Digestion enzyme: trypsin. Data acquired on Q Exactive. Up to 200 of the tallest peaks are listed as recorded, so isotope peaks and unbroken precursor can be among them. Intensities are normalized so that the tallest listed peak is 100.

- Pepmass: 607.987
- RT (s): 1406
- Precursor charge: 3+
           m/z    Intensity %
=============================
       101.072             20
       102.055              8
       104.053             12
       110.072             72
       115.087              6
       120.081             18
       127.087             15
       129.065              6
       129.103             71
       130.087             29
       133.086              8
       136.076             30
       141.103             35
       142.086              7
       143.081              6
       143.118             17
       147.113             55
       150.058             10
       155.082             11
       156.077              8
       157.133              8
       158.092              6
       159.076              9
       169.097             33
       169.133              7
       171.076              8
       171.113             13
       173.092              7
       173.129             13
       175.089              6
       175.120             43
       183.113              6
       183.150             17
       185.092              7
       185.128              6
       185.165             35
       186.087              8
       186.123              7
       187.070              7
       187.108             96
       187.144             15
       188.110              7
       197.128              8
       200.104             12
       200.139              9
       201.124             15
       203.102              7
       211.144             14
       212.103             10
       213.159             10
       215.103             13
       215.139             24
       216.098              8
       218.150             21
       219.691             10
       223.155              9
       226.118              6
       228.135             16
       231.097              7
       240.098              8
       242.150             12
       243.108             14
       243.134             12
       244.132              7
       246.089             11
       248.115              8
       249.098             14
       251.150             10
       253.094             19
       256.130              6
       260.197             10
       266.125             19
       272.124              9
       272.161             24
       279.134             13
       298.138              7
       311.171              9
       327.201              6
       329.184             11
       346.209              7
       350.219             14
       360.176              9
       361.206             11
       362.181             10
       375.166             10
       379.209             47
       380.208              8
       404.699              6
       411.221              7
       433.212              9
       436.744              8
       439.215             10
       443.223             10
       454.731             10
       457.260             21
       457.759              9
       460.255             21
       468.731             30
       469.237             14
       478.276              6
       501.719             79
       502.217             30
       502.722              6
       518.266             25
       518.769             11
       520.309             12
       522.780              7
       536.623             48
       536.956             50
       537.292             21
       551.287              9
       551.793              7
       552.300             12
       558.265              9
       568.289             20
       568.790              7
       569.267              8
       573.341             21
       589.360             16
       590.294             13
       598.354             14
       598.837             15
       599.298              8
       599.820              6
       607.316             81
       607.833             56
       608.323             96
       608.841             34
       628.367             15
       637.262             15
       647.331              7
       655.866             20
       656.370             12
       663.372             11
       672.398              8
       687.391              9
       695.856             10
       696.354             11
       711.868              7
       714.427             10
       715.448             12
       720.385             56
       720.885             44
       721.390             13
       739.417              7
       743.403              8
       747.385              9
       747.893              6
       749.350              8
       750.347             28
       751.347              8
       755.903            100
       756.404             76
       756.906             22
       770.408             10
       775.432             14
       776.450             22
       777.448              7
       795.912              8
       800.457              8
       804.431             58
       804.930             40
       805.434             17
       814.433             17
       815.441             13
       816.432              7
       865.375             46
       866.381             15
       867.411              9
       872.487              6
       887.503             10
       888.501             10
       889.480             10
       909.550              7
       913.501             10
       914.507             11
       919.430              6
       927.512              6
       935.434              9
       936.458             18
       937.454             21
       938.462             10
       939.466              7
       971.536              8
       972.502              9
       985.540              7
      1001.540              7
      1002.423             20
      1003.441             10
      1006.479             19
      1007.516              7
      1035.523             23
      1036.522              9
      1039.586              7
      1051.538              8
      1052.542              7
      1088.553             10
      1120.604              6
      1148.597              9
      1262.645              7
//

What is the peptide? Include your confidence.
- DVPAEDRPAAGAVINQAK [99%]

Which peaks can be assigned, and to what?
m/z 101.072: Imm-Q
m/z 102.055: Imm-E
m/z 129.103: y(1)-18
m/z 130.087: y(1)-17
m/z 147.113: y(1)
m/z 187.108: a(2)
m/z 188.110: a(2) isotope
m/z 200.104: int(AAG)
m/z 200.139: y(2)-18
m/z 201.124: y(2)-17
m/z 215.103: b(2)
m/z 218.150: y(2)
m/z 228.135: int(GAV)
m/z 298.138: int(PAE)
m/z 327.201: int(VIN)
m/z 329.184: y(3)-17
m/z 346.209: y(3)
m/z 443.223: y(4)-17
m/z 460.255: y(4)
m/z 536.623: y(16)^3
m/z 536.956: y(16)^3 isotope
m/z 537.292: y(16)^3 2nd isotope
m/z 569.267: int(PAEDR)
m/z 573.341: y(5)
m/z 598.354: y(12)^2
m/z 655.866: y(13)^2
m/z 656.370: y(13)^2 isotope
m/z 672.398: y(6)
m/z 711.868: y(14)-17^2
m/z 720.385: y(14)^2
m/z 720.885: y(14)^2 isotope
m/z 721.390: y(14)^2 2nd isotope
m/z 747.385: y(15)-17^2
m/z 747.893: y(15)-17^2 isotope
m/z 755.903: y(15)^2
m/z 756.404: y(15)^2 isotope
m/z 756.906: y(15)^2 2nd isotope
m/z 795.912: y(16)-17^2
m/z 800.457: y(8)
m/z 804.431: y(16)^2
m/z 804.930: y(16)^2 isotope
m/z 805.434: y(16)^2 2nd isotope
m/z 1039.586: y(11)
Looks chimeric with: LGMHLQSSTLK, 2+, precursor 607.83. Ions: b(2) 171.113, y(2) 260.197, b(4) 439.215, b(5) 552.300, y(6) 663.372, y(7) 776.450